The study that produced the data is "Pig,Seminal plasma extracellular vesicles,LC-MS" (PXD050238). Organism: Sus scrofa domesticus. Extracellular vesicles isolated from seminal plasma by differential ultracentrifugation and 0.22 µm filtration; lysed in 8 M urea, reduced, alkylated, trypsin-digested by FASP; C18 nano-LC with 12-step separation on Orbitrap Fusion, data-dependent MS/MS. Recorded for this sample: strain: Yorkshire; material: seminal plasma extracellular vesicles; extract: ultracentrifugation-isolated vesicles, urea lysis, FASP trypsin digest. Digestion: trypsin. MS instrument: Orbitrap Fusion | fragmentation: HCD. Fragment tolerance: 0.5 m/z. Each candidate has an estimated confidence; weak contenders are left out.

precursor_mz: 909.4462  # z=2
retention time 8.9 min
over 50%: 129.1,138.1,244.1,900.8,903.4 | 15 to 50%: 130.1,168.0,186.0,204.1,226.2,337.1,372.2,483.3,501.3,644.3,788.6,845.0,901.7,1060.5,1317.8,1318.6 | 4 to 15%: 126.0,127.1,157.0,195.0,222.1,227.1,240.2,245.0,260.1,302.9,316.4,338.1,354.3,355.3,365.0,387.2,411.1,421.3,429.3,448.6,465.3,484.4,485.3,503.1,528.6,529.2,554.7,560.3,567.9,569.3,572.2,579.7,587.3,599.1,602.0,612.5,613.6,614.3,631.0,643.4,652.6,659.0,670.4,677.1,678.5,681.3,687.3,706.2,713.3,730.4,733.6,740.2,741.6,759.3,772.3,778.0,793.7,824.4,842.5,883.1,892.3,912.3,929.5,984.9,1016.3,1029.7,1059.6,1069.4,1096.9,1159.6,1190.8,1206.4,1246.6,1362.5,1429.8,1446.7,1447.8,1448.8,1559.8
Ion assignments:
* 572.2 = y5
* 643.4 = y6 +A
* 1059.6 = y10
* 1317.8 = y12 +EE
* 845.0 = y15++ +NKE
* 759.3 = b6
* 1060.5 = b9 +TSI
* 1246.6 = b11 +DA
* 129.1 = y1-H2O
* 842.5 = b7-H2O
* 929.5 = b8-H2O
* 226.2 = y2-H2O or b2-H2O
* 244.1 = y2 or b2
* 355.3 = b3-NH3 or y3-NH3
* 372.2 = y3 or b3
* 483.3 = b4-H2O or y4-H2O
* 501.3 = y4 or b4
* 1446.7 = y13 or b13
* 900.8 = precursor-H2O++
* 1318.6 = y12 M+1
ID: ENKEEETSIDAAEKPK (99%)
Molecular formula: C75H124N20O32
Theoretical neutral mass: 1816.8691 Da
Error: +4.8 ppm
Bond coverage: 6 of 15